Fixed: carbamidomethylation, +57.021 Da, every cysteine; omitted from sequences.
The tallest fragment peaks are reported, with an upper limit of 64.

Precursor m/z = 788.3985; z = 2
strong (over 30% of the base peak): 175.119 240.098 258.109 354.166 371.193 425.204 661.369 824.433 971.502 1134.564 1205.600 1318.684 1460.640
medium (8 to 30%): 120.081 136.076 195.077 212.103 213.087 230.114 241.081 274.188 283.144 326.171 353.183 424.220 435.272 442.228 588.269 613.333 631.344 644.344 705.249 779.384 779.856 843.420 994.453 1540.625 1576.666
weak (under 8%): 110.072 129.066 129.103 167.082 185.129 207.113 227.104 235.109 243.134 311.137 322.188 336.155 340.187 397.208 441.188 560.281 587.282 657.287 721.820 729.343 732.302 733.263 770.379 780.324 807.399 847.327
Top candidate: QELAYFYPELFR (99%)
Formula: C77H106N16O20
Error: +3.5 ppm
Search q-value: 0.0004
Protein match: Alpha-S1-casein (CSN1S1, P02662)
Measured neutral mass: 1574.782 Da
Residues whose order the peaks leave open: Q1-E2, P8-E9
Fragment annotation: 175.12 (y1), 322.19 (y2), 435.27 (y3), 661.37 (y5), 824.43 (y6), 971.50 (y7), 1134.56 (y8), 1205.60 (y9), 1318.68 (y10), 258.11 (b2), 371.19 (b3), 442.23 (b4), 644.34 (y5-17), 807.40 (y6-17), 240.10 (b2-18), 241.08 (b2-17), 353.18 (b3-18), 354.17 (b3-17), 424.22 (b4-18), 425.20 (b4-17), 587.28 (b5-18), 588.27 (b5-17), 230.11 (a2), 779.38 (parent-18^2), 185.13 (int LA), 207.11 (int AY-28), 227.10 (int PE), 235.11 (int AY), 243.13 (int EL), 283.14 (int YF-28), 311.14 (int YF), 340.19 (int PEL), 120.08 (F immonium), 136.08 (Y immonium)

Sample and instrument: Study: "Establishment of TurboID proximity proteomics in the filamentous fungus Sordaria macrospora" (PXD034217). Taxon: Sordaria macrospora. Sample details: material: mycelium; medium: Sordaria Westergaard's medium with 50 nM biotin and 40 mg/L arginine; time: 4 days growth; treatment: biotin boost 10 µM, 30 min; extract: biotin affinity purification (Strep-Tactin). Proteins were cut into peptides with trypsin. Instrument = Q Exactive HF. Peaks come from MaxQuant's processed lists, in which most multiply charged fragments are given as 1+.